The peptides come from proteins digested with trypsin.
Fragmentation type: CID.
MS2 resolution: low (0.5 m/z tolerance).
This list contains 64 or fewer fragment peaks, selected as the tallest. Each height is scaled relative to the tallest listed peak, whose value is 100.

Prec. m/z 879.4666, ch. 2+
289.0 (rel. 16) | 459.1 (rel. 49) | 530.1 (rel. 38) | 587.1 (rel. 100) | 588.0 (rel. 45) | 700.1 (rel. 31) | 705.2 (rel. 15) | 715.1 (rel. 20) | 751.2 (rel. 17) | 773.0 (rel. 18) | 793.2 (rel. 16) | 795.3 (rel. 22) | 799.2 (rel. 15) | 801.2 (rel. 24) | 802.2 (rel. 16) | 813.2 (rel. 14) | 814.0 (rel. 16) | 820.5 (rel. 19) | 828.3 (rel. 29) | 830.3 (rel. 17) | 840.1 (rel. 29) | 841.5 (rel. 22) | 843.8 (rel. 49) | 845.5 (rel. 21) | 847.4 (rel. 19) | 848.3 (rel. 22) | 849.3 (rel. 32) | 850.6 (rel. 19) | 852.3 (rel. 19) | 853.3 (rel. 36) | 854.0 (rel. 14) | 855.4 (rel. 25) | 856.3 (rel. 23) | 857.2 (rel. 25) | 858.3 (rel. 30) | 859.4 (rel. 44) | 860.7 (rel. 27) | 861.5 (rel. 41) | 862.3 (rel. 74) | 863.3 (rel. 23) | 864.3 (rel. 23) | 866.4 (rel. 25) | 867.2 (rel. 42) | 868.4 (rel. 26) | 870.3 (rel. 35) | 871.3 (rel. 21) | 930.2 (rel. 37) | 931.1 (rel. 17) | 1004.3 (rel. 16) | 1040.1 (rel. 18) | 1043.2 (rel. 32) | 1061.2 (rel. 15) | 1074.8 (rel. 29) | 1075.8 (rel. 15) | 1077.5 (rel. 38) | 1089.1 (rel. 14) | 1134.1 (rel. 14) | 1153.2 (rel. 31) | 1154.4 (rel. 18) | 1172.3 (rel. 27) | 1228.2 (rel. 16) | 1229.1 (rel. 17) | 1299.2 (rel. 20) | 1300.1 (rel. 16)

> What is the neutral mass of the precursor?
1756.919 Da; that is (m/z − 1.00728) times 2.

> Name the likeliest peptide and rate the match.
VDVQC[Carbamidomethyl]ILETLGAGLGGR - secure, 99%

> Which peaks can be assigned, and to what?
289.0 is y3+; 459.1 is y5+; 530.1 is y6+; 587.1 is y7+; 588.0 is y7+ iso1; 700.1 is y8+; 715.1 is b6+; 801.2 is y9+; 802.2 is y9+ iso1; 828.3 is b7+; 870.3 is p-H2O++; 930.2 is y10+; 931.1 is y10+ iso1; 1043.2 is y11+

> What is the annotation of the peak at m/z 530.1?
m/z: 530.1 | Ion: y6+ | Description: the last 6 residues (AGLGGR), charge 1+

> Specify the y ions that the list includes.
y3, y5, y6, y7, y8, y9, y10 and y11.

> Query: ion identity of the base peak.
That peak, m/z 587.1, is y7+: the last 7 residues (GAGLGGR), charge 1+.